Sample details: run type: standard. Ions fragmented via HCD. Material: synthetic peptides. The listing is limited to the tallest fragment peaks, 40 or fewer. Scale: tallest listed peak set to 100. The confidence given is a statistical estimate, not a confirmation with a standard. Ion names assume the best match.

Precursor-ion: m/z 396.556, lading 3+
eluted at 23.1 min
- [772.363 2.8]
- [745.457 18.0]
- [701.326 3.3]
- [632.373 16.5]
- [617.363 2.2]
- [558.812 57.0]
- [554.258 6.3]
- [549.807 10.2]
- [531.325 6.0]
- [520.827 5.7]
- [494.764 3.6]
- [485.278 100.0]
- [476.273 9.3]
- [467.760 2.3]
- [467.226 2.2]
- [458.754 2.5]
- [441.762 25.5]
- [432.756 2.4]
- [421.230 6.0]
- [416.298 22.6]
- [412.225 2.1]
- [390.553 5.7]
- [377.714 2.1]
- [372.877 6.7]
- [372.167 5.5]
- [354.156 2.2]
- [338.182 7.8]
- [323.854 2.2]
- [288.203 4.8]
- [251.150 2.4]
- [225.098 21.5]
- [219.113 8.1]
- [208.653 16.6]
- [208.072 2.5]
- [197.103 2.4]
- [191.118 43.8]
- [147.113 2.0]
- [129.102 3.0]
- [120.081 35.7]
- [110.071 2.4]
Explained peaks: y8^2 = 485.278, y9^2 = 558.812, a2 = 191.118, immonium F = 120.081, y7^2 = 441.762, y3 = 416.298, internal SH = 225.098, y6 = 745.457, y3^2 = 208.653, y5 = 632.373, y9-H2O^2 = 549.807, y8-H2O^2 = 476.273, b2 = 219.113, internal SHL = 338.182, y9^3 = 372.877, y4 = 531.325, prec-H2O^3 = 390.553, internal FSH = 372.167, y1-H2O = 129.102, b7 = 772.363, immonium H = 110.071, y7-H2O^2 = 432.756, internal SH-CO = 197.103, internal HL = 251.150, internal FSH-H2O = 354.156, internal HLTD = 467.226, y8^3 = 323.854, y1 = 147.113
Top hit: AFSHLTDLRK - 0.99
Modifications: none
Theoretical neutral mass: 1186.6459 Da
Precursor neutral mass: 1186.646 Da